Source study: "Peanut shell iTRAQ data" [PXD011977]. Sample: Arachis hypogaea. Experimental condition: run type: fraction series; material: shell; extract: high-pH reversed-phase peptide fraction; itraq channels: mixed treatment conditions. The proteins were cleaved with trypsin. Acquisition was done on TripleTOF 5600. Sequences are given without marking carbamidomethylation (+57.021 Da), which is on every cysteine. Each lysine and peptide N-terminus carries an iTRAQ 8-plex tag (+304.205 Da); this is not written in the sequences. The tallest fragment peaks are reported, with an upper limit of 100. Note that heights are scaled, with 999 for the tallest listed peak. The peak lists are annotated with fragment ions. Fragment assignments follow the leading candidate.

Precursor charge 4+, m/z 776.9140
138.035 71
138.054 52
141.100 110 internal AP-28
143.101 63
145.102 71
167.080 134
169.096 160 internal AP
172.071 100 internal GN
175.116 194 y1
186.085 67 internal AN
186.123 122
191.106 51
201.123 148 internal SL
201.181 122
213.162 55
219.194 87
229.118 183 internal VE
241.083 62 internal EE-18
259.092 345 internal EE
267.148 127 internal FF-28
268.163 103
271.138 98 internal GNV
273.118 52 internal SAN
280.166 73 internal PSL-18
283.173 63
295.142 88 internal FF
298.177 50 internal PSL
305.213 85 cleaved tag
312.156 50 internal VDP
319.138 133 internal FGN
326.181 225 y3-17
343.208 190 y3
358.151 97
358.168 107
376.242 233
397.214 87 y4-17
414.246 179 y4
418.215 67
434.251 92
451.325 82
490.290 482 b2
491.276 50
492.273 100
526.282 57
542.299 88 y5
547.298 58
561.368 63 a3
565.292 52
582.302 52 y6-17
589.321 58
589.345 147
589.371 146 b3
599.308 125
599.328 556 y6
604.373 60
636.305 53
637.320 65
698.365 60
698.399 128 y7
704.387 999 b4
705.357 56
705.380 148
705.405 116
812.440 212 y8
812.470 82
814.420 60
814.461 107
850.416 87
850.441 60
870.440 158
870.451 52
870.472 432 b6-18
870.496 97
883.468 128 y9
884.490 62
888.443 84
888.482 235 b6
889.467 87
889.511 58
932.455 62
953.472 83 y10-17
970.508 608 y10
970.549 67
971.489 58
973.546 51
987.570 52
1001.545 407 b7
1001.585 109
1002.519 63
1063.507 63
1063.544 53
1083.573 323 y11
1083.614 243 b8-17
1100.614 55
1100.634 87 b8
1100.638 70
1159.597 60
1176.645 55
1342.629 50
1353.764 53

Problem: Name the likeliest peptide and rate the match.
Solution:
1. ANVDPSLVEEVFFGNVISANVGQAPAR (confidence 0.99)

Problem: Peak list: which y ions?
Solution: y1, y3, y4, y5, y6, y7, y8, y9, y10 and y11.

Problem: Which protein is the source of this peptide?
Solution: Acetoacetyl-coenzyme A thiolase (ACAT, A0A0R4UZT6), residues 51 to 77.

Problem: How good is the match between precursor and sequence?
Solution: The calculated value is m/z 776.9134, and the resulting error is +0.8 ppm.